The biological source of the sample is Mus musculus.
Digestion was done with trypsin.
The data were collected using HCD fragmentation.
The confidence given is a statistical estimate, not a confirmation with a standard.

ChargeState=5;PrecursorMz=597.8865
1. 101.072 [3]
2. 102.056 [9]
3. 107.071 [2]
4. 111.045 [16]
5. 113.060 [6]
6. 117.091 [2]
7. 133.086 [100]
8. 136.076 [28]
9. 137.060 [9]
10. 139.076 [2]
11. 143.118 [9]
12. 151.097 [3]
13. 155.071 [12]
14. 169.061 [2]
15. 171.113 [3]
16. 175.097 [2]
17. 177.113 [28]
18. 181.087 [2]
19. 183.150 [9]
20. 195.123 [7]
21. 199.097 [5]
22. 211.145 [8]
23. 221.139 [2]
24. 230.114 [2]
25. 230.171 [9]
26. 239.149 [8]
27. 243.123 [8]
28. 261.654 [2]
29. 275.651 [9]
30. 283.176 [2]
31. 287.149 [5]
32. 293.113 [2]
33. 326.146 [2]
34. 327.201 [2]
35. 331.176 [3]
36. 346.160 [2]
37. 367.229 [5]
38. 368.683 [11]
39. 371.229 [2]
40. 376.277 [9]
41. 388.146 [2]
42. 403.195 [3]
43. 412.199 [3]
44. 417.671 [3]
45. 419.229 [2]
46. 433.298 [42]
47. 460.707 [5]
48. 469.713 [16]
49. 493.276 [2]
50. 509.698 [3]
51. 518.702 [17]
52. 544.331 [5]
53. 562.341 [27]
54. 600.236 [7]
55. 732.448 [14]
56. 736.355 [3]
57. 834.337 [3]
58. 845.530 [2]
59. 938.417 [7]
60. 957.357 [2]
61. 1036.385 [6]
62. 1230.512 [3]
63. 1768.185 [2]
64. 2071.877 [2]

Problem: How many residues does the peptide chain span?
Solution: Residue count: 24.

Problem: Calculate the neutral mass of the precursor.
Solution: Neutral mass: 2984.396 Da; formula: (m/z − 1.00728) × 5.

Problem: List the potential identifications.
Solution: [TMT6plex]-HGS[Phospho]GADSDYENTQSGDPLLGLEGK[TMT6plex]
Estimated confidence: 99%
Runners-up: none

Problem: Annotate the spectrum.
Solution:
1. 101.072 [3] imm Q
2. 102.056 [9] imm E
3. 107.071 [2] n/a
4. 111.045 [16] n/a
5. 113.060 [6] n/a
6. 117.091 [2] n/a
7. 133.086 [100] n/a
8. 136.076 [28] imm Y
9. 137.060 [9] n/a
10. 139.076 [2] n/a
11. 143.118 [9] LG-CO internal
12. 151.097 [3] n/a
13. 155.071 [12] n/a
14. 169.061 [2] n/a
15. 171.113 [3] LG internal
16. 175.097 [2] n/a
17. 177.113 [28] n/a
18. 181.087 [2] n/a
19. 183.150 [9] PL-CO internal
20. 195.123 [7] n/a
21. 199.097 [5] n/a
22. 211.145 [8] PL internal
23. 221.139 [2] n/a
24. 230.114 [2] TQ internal
25. 230.171 [9] cleaved tag
26. 239.149 [8] n/a
27. 243.123 [8] n/a
28. 261.654 [2] n/a
29. 275.651 [9] b4-H3PO4++
30. 283.176 [2] n/a
31. 287.149 [5] n/a
32. 293.113 [2] YE internal
33. 326.146 [2] n/a
34. 327.201 [2] n/a
35. 331.176 [3] n/a
36. 346.160 [2] n/a
37. 367.229 [5] b1
38. 368.683 [11] b6-H3PO4++
39. 371.229 [2] n/a
40. 376.277 [9] y1
41. 388.146 [2] QSGD internal
42. 403.195 [3] n/a
43. 412.199 [3] b7-H3PO4++
44. 417.671 [3] b6++
45. 419.229 [2] n/a
46. 433.298 [42] y2
47. 460.707 [5] n/a
48. 469.713 [16] b8-H3PO4++
49. 493.276 [2] b3-H3PO4
50. 509.698 [3] b8-H2O++
51. 518.702 [17] b8++
52. 544.331 [5] y3-H2O
53. 562.341 [27] y3
54. 600.236 [7] b9++
55. 732.448 [14] y5
56. 736.355 [3] b6-H3PO4
57. 834.337 [3] b6
58. 845.530 [2] y6
59. 938.417 [7] b8-H3PO4
60. 957.357 [2] b16-NH3++
61. 1036.385 [6] n/a
62. 1230.512 [3] n/a
63. 1768.185 [2] n/a
64. 2071.877 [2] n/a

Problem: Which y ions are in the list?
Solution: y1, y2, y3, y5 and y6.

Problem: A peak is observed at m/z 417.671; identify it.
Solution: That peak, m/z 417.671, is b6++: the first 6 residues (HGSGAD), charge 2+.

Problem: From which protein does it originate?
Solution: ARF GTPase-activating protein GIT1 (Git1, Q68FF6), residues 599 to 622.

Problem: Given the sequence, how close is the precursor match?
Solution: Theory gives m/z 597.8834; the error is then +5.2 ppm.